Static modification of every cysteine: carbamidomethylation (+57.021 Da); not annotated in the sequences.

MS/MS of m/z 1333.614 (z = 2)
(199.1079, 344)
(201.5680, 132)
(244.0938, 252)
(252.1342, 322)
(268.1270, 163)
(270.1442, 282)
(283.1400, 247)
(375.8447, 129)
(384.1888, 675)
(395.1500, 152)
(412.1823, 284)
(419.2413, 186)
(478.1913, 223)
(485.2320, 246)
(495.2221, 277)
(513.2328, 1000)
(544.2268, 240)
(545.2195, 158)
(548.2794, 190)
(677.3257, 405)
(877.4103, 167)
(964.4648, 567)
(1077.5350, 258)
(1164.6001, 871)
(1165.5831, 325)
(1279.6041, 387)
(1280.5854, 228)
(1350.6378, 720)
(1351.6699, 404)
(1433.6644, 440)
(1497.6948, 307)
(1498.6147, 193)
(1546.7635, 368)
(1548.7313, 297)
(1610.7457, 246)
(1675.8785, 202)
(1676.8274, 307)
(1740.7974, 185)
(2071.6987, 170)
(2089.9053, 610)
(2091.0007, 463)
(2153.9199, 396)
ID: TPANEPSTEELM(ox)ADSLSTVEEIMR
Chance of being right: 99%
Calculated monoisotopic mass: 2665.2099 Da
Protein: Endolytic murein transglycosylase (mltG, A0A0H2UQS8)
Protein positions: 40-63
Species: Streptococcus pneumoniae
Ion assignments:
(199.1079, 344) "b2"
(201.5680, 132) "none"
(244.0938, 252) "internal NE"
(252.1342, 322) "b3-H2O"
(268.1270, 163) "none"
(270.1442, 282) "b3"
(283.1400, 247) "internal PAN"
(375.8447, 129) "none"
(384.1888, 675) "b4"
(395.1500, 152) "none"
(412.1823, 284) "internal PANE"
(419.2413, 186) "y3"
(478.1913, 223) "none"
(485.2320, 246) "a5"
(495.2221, 277) "b5-H2O"
(513.2328, 1000) "b5"
(544.2268, 240) "none"
(545.2195, 158) "none"
(548.2794, 190) "y4"
(677.3257, 405) "y5"
(877.4103, 167) "none"
(964.4648, 567) "y8"
(1077.5350, 258) "none"
(1164.6001, 871) "y10"
(1165.5831, 325) "none"
(1279.6041, 387) "y11"
(1280.5854, 228) "none"
(1350.6378, 720) "y12"
(1351.6699, 404) "none"
(1433.6644, 440) "none"
(1497.6948, 307) "y13"
(1498.6147, 193) "none"
(1546.7635, 368) "y14-CH4SO"
(1548.7313, 297) "none"
(1610.7457, 246) "y14"
(1675.8785, 202) "none"
(1676.8274, 307) "none"
(1740.7974, 185) "none"
(2071.6987, 170) "none"
(2089.9053, 610) "none"
(2091.0007, 463) "none"
(2153.9199, 396) "none"

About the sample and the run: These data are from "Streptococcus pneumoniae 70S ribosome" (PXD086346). The specimen is from Streptococcus pneumoniae TIGR4. Digestion was done with trypsin. MS/MS acquired on Q Exactive HF.